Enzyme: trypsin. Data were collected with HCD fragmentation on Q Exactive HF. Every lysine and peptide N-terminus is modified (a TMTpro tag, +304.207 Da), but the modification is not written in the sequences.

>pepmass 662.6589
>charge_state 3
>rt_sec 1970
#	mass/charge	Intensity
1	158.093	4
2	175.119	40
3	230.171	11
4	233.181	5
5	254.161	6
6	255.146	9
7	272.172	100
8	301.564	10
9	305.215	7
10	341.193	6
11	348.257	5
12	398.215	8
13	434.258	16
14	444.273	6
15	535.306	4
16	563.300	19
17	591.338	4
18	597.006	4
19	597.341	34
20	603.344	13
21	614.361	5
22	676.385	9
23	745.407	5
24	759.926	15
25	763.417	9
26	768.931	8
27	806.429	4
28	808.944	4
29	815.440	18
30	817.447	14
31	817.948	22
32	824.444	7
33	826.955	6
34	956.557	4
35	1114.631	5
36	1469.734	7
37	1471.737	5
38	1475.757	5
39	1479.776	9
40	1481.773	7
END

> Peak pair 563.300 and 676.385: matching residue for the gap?
Gap: 113.085 | Match: leucine or isoleucine (L/I) | Residue mass: 113.084

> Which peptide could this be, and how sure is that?
EELSAS(ph)GKGS(ph)PR [high, 90%]; or EELS(ph)ASGKGS(ph)PR [very low, 5%]

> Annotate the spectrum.
158.093 [y1-NH3], 175.119 [y1], 254.161 [y2-H2O], 255.146 [y2-NH3], 272.172 [y2], 305.215 [intact tag], 341.193 [y3-H3PO4], 398.215 [y4-H3PO4], 434.258 [b1], 444.273 [y6-H3PO4++], 535.306 [a2], 563.300 [b2], 676.385 [b3], 745.407 [b4-H2O], 763.417 [b4]

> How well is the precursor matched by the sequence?
Error in ppm: +1.6 (calculated m/z 662.6579).

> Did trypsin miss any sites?
1, located after K8.

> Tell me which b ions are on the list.
b1, b2, b3 and b4.